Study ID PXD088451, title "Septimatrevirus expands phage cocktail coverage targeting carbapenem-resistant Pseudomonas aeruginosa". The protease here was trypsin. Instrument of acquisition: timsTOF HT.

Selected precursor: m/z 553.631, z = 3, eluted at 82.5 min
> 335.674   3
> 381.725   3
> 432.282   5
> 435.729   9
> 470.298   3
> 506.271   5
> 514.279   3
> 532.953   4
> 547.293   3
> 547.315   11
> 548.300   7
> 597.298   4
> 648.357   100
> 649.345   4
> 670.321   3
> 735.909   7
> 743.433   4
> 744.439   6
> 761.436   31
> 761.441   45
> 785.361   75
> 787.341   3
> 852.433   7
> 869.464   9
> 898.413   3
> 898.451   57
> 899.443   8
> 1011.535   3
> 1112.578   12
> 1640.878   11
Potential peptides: {"GMRPLN(+0.98)DIITDLATK": 0.95}
Molecular formula: C71H123N19O24S | Theoretical neutral mass: 1657.8709 Da | Cleavages seen: 7 of 14 | Protein: Internal (Core) protein (A0A6M4B765) | Precursor neutral mass: 1657.871 Da
Peaks accounted for:
y6	648.357
b7	785.361
b8	898.451
y7	761.441
b10	1112.578
y5	547.315
y13 2+	735.909
y4	432.282
b9 2+	506.271
y12-NH3 2+	649.345
y7-H2O	743.433
b6	670.321
b6 2+	335.674
b9	1011.535